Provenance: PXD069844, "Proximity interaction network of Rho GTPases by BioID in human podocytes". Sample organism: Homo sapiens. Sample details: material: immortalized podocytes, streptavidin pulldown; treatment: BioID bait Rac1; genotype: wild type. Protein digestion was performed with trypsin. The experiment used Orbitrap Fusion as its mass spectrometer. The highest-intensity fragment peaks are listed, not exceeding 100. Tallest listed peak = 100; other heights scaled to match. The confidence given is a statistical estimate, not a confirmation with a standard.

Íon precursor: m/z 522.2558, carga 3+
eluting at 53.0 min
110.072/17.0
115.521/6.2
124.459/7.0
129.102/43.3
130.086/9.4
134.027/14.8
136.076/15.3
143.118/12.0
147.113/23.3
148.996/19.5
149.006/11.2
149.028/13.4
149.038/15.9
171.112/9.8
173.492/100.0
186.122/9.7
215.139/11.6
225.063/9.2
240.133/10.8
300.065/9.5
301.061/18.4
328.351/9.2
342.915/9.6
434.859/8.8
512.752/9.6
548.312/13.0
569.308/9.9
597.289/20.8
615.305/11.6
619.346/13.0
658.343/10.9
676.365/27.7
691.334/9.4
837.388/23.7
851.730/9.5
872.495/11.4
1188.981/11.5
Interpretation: EKEDLLC(+58.01)GATDGKK 90%
Mass error: +0.3 ppm
Bonds covered: 6 of 13
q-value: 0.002
From protein: Cation-independent mannose-6-phosphate receptor (IGF2R, P11717)
Organism: Homo sapiens
Residues the ladder does not order: E1-L5, T10-K13
Fragment assignments:
147.113 → y1
548.312 → y5
619.346 → y6
676.365 → y7
837.388 → y8
615.305 → b5
129.102 → y1-H2O
130.086 → y1-NH3
658.343 → y7-H2O
240.133 → b2-H2O
597.289 → b5-H2O